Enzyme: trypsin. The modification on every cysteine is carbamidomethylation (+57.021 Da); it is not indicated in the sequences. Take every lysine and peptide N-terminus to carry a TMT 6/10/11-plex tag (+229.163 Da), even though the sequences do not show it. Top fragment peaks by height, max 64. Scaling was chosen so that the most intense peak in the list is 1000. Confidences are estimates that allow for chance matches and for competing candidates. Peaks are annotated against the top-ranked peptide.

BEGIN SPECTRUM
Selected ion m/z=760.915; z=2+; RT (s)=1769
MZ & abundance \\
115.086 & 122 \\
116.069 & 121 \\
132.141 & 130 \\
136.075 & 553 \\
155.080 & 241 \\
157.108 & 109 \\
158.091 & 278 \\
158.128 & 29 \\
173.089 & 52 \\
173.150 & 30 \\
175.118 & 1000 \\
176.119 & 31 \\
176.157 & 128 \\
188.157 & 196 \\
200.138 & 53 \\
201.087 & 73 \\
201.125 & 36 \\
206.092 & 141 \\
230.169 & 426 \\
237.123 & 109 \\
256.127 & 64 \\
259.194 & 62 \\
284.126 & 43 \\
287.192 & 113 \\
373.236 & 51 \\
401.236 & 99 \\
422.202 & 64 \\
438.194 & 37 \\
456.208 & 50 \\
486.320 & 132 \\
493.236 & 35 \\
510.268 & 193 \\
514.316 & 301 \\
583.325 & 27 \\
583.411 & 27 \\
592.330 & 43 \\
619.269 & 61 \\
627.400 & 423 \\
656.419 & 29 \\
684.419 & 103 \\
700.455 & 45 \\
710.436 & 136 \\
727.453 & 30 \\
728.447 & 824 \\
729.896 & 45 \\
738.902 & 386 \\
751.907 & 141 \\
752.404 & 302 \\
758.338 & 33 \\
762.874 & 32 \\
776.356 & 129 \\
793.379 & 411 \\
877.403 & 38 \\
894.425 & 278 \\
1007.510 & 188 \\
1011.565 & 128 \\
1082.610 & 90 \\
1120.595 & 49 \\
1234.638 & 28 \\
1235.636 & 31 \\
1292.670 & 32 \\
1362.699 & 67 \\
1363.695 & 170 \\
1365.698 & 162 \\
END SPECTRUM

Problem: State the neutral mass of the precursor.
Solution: A neutral mass of 1519.815 Da follows from (m/z − 1.00728) × 2.

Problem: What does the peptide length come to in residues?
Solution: The peptide is 12 residues long.

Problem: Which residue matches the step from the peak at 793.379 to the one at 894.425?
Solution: The spacing comes out at 101.046. That corresponds to threonine (T), residue mass 101.048.

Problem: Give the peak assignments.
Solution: {"y1": 175.118, "b5": 728.447, "immonium Y": 136.075, "cleaved tag": 230.169, "b4": 627.400, "y7": 793.379, "parent-NH3(2+)": 752.404, "b3": 514.316, "y1-NH3": 158.091, "y8": 894.425, "int PG": 155.080, "y4": 510.268, "y9": 1007.510, "parent-H2O(2+)": 751.907, "b5-H2O": 710.436, "a3": 486.320, "y7-NH3": 776.356, "b8": 1011.565, "b1": 287.192, "y1-H2O": 157.108, "b2": 401.236, "b9": 1082.610, "int EA": 201.087, "int TPG": 256.127, "y3-NH3": 422.202, "a1": 259.194, "int PGEATY": 619.269, "a2": 373.236, "int PGEAT": 456.208, "y10": 1120.595, "a5": 700.455, "y8-NH3": 877.403, "y4-NH3": 493.236, "y11 isotope": 1235.636, "y11": 1234.638}

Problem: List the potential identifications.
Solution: {"GNLLTPGEATYR": 0.99}

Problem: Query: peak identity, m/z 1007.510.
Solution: m/z 1007.510 is due to y9, that is, the last 9 residues (LTPGEATYR), charge 1+.

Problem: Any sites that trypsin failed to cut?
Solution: None present.

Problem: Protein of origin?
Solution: glutamate synthase (ferredoxin) (A0A2K9RG53, Haematococcus lacustris), residues 643 to 654; the same sequence is also encoded elsewhere (other genes: 1).